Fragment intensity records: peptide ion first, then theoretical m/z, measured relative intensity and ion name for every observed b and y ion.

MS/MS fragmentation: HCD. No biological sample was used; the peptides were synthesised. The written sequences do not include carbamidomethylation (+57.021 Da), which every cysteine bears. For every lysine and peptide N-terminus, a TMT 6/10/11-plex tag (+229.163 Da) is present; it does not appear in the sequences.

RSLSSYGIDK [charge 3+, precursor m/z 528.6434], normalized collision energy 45
193.64 = 17 <b(1)++>
237.16 = 13 <b(2)++>
293.70 = 3 <b(3)++>
337.21 = 9 <b(4)++>
376.28 = 100 <y(1)>
380.73 = 17 <b(5)++>
386.27 = 11 <b(1)>
462.26 = 9 <b(6)++>
473.30 = 6 <b(2)>
490.77 = 20 <b(7)++>
491.30 = 91 <y(2)>
547.31 = 3 <b(8)++>
586.39 = 3 <b(3)>
604.39 = 14 <y(3)>
604.83 = 10 <b(9)++>
661.41 = 42 <y(4)>
673.42 = 6 <b(4)>
760.45 = 12 <b(5)>
824.47 = 7 <y(5)>
911.50 = 4 <y(6)>
923.51 = 8 <b(6)>
980.54 = 21 <b(7)>
998.54 = 2 <y(7)>
1093.62 = 1 <b(8)>
1111.62 = 1 <y(8)>
1208.65 = 4 <b(9)>

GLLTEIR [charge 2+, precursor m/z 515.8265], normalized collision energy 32
175.12 = 42 <y(1)>
287.19 = 4 <b(1)>
288.20 = 100 <y(2)>
400.28 = 6 <b(2)>
513.36 = 9 <b(3)>
614.41 = 12 <b(4)>
743.45 = 41 <b(5)>
744.46 = 99 <y(6)>

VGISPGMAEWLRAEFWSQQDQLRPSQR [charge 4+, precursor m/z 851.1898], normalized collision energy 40
175.12 = 76 <y(1)>
244.13 = 6 <y(4)++>
303.18 = 6 <y(2)>
322.19 = 8 <y(5)++>
329.24 = 43 <b(1)>
378.73 = 6 <y(6)++>
386.26 = 48 <b(2)>
390.21 = 4 <y(3)>
442.76 = 100 <y(7)++>
487.26 = 76 <y(4)>
499.34 = 47 <b(3)>
500.27 = 6 <y(8)++>
586.38 = 62 <b(4)>
628.33 = 6 <y(10)++>
671.84 = 9 <y(11)++>
740.45 = 63 <b(6)>
756.45 = 5 <y(6)>
763.92 = 9 <b(12)++>
764.88 = 10 <y(12)++>
777.73 = 15 <y(18)+++>
838.42 = 22 <y(13)++>
863.96 = 38 <b(14)++>
871.49 = 24 <b(7)>
884.51 = 16 <y(7)>
902.94 = 16 <y(14)++>
937.50 = 29 <b(15)++>
938.46 = 37 <y(15)++>
939.46 = 36 <y(23)+++>
942.53 = 20 <b(8)>
968.47 = 21 <y(24)+++>
999.53 = 7 <y(8)>
1025.17 = 20 <y(26)+++>
1030.53 = 15 <b(16)++>
1071.57 = 45 <b(9)>
1074.05 = 9 <b(17)++>
1076.55 = 8 <b(26)+++>
1259.62 = 20 <b(20)++>
1323.65 = 8 <b(21)++>

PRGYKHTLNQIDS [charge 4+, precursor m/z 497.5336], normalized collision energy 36
106.05 = 13 <y(1)>
221.08 = 14 <y(2)>
399.91 = 10 <b(6)+++>
433.60 = 15 <b(7)+++>
471.29 = 21 <b(8)+++>
509.30 = 75 <b(9)+++>
551.99 = 100 <b(10)+++>
589.69 = 3 <b(11)+++>
599.37 = 3 <b(6)++>
628.03 = 18 <b(12)+++>
649.89 = 3 <b(7)++>
706.43 = 3 <b(8)++>
763.45 = 16 <b(9)++>
827.48 = 7 <b(10)++>

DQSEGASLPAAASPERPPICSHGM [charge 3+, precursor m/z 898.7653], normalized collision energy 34
344.14 = 25 <y(3)>
345.20 = 43 <b(1)>
431.17 = 8 <y(4)>
473.26 = 16 <b(2)>
560.29 = 20 <b(3)>
591.20 = 8 <y(5)>
684.31 = 8 <y(12)++>
689.33 = 37 <b(4)>
746.35 = 49 <b(5)>
755.35 = 6 <y(14)++>
817.39 = 59 <b(6)>
839.40 = 12 <y(16)++>
898.95 = 53 <b(16)++>
904.42 = 100 <b(7)>
1017.51 = 51 <b(8)>
1052.55 = 6 <b(19)++>
1054.49 = 6 <y(9)>
1176.08 = 6 <b(21)++>
1185.59 = 6 <b(10)>
1280.59 = 27 <y(11)>
1367.62 = 18 <y(12)>
1438.66 = 14 <y(13)>
1509.69 = 10 <y(14)>
1580.73 = 6 <y(15)>
1677.78 = 20 <y(16)>

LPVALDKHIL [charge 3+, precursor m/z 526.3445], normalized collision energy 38
245.19 = 6 <y(2)>
343.25 = 41 <b(1)>
370.26 = 3 <y(4)++>
382.24 = 5 <y(3)>
427.77 = 1 <y(5)++>
440.31 = 2 <b(2)>
519.83 = 1 <y(7)++>
539.38 = 19 <b(3)>
598.39 = 100 <b(7)++>
610.41 = 24 <b(4)>
617.89 = 3 <y(9)++>
666.92 = 20 <b(8)++>
723.50 = 2 <b(5)>
739.50 = 2 <y(4)>
838.52 = 10 <b(6)>
854.53 = 5 <y(5)>
1038.65 = 1 <y(7)>

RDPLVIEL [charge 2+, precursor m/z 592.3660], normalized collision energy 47
132.10 = 24 <y(1)>
261.14 = 6 <y(2)>
356.22 = 100 <b(4)++>
386.27 = 33 <b(1)>
405.76 = 55 <b(5)++>
462.30 = 6 <b(6)++>
501.30 = 55 <b(2)>
598.35 = 9 <b(3)>
683.43 = 45 <y(6)>
711.44 = 45 <b(4)>
810.50 = 27 <b(5)>

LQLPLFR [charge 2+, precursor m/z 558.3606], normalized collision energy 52
175.12 = 54 <y(1)>
322.19 = 11 <y(2)>
343.25 = 54 <b(1)>
435.27 = 2 <y(3)>
471.31 = 100 <b(2)>
532.32 = 11 <y(4)>
584.40 = 28 <b(3)>
645.41 = 2 <y(5)>
681.45 = 2 <b(4)>
773.47 = 2 <y(6)>

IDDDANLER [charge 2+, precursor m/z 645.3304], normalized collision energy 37
175.12 = 91 <y(1)>
304.16 = 8 <y(2)>
343.25 = 19 <b(1)>
417.25 = 6 <y(3)>
458.28 = 31 <b(2)>
531.29 = 4 <y(4)>
573.31 = 41 <b(3)>
602.33 = 100 <y(5)>
688.34 = 88 <b(4)>
717.35 = 51 <y(6)>
759.37 = 35 <b(5)>
832.38 = 35 <y(7)>
873.42 = 75 <b(6)>
947.41 = 27 <y(8)>
986.50 = 17 <b(7)>
1115.54 = 24 <b(8)>